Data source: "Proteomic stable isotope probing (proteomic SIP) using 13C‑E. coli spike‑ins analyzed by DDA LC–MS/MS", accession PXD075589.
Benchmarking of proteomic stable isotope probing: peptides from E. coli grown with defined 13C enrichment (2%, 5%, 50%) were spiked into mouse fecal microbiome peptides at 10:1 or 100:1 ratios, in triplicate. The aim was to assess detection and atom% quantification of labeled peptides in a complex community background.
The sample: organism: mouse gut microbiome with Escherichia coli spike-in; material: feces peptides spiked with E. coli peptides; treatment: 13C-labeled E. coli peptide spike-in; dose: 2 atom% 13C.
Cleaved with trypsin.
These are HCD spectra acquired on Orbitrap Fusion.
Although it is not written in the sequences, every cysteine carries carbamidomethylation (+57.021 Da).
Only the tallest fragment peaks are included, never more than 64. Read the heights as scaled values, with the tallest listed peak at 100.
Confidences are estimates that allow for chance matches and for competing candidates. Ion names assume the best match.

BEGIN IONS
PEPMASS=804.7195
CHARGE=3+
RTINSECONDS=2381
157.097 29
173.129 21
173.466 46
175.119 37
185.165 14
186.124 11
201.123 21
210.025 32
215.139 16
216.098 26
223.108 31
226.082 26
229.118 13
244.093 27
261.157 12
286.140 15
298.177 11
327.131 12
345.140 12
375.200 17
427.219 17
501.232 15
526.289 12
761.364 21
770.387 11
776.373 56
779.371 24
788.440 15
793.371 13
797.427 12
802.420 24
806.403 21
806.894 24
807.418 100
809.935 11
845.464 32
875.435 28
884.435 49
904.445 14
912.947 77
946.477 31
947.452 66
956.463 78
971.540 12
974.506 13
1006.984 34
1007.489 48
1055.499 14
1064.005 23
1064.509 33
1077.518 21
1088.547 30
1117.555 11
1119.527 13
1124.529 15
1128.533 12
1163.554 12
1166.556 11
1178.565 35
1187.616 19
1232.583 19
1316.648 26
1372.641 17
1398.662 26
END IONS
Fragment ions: 175.119 is y1, 375.200 is y3, 776.373 is y7, 875.435 is y8, 946.477 is y9, 1077.518 is y10, 1178.565 is y11, 1372.641 is y13, 779.371 is y15(2+), 884.435 is y17(2+), 912.947 is y18(2+), 956.463 is y19(2+), 1006.984 is y20(2+), 1064.005 is y21(2+), 1128.533 is y22(2+), 157.097 is b2, 286.140 is b3, 501.232 is b5, 1119.527 is b23(2+), 947.452 is y19-18(2+), 1055.499 is y21-17(2+), 201.123 is internal VE-28, 216.098 is internal NT, 226.082 is internal EN-18, 229.118 is internal VE, 244.093 is internal EN, 327.131 is internal ENT-18, 345.140 is internal ENT, 1007.489 is y20(2+) M+1, 1064.509 is y21(2+) M+1
Peptide candidates:
1) GVENTSGPLGQGHTMAVGCAIAER, probability 0.99
PTMs: only the fixed ones
Formula: C98H162N32O35S2
Calculated mass: 2411.1322 Da
Mass error: +1.9 ppm
Cleavages seen: 15 of 23